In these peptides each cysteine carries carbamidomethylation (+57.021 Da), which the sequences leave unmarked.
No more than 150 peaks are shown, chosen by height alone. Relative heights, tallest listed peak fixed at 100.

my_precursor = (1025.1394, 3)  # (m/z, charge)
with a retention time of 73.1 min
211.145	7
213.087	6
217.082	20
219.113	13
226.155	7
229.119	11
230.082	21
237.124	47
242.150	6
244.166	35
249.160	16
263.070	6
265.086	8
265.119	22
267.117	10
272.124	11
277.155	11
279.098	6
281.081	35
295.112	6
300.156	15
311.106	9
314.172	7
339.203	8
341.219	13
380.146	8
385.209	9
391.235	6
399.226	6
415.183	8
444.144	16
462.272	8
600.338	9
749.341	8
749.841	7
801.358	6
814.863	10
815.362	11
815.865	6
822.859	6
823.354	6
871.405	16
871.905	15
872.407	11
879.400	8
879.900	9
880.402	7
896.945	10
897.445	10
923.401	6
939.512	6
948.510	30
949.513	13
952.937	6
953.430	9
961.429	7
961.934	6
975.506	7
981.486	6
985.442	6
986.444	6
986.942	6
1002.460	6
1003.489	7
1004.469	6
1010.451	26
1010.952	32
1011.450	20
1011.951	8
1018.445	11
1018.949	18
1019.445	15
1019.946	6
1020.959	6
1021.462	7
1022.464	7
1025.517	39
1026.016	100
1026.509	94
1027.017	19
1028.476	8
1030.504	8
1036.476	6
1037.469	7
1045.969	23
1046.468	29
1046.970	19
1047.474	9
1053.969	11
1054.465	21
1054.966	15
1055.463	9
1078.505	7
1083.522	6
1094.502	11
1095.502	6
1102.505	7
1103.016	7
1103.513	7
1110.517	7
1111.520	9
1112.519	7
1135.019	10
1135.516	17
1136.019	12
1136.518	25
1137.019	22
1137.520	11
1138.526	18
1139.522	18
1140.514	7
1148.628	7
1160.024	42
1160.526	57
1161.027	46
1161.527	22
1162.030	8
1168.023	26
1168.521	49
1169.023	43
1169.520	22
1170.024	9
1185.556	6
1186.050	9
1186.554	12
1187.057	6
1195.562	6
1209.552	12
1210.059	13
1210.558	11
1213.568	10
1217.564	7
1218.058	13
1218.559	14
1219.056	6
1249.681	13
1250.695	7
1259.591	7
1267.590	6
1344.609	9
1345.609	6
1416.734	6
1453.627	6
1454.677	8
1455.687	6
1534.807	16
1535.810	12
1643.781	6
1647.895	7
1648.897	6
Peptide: TYLNGDHVTHPDFMLYDALDVVLYM(+15.99)D, 99%
Formula: C139H201N31O44S2
Monoisotopic mass: 3072.3885 Da
Error: +2.6 ppm
Share of listed intensity explained: 35%
Bond coverage: 14 of 25
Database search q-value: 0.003
Source protein: Glutathione S-transferase class-mu 26 kDa isozyme (P08515)
Position in protein: 141-166
Taxon: Schistosoma japonicum
Measured neutral mass: 3072.396 Da
Specificity: one end was not made by the enzyme
Order not shown by the fragments: T1-Y2, L3-H7, V8-H10, P11-F13, V22-L23, M25-D26
Marked peaks: y2+ = 281.081, y3+ = 444.144, b2+ = 265.119, b7+ = 801.358, b10+ = 1138.526, b13++ = 749.341, b14++ = 814.863, b15++ = 871.405, b16++ = 952.937, b17++ = 1010.451, b18++ = 1045.969, b19++ = 1102.505, b20++ = 1160.024, b21++ = 1209.552, y2-CH4SO+ = 217.082, y2-H2O+ = 263.070, y3-CH4SO+ = 380.146, b11-H2O+ = 1217.564, a2+ = 237.124, int(DAL) = 300.156, int(DVV) = 314.172, int(ALDV) = 399.226, int(DALD) = 415.183, b13++ M+1 = 749.841, b14++ M+1 = 815.362, b14++ M+2 = 815.865, b15++ M+1 = 871.905, b15++ M+2 = 872.407, b16++ M+1 = 953.430, b17++ M+1 = 1010.952, b17++ M+2 = 1011.450, b17++ M+3 = 1011.951, b18++ M+1 = 1046.468, b18++ M+2 = 1046.970, b18++ M+3 = 1047.474, b19++ M+1 = 1103.016, b19++ M+2 = 1103.513, b10+ M+1 = 1139.522, b20++ M+1 = 1160.526, b20++ M+2 = 1161.027, b20++ M+3 = 1161.527, b21++ M+1 = 1210.059, b21++ M+2 = 1210.558

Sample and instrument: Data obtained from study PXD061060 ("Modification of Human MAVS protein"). Species: Homo sapiens. Recorded for this sample: strain: HEK293; material: immunoprecipitated MAVS protein gel band; genotype: MAVS overexpression (plasmid transfection); time: 24 h after transfection; extract: MAVS immunoprecipitation, in-gel trypsin digest. Proteolytic enzyme: trypsin. Acquisition: HCD on Orbitrap Exploris 480.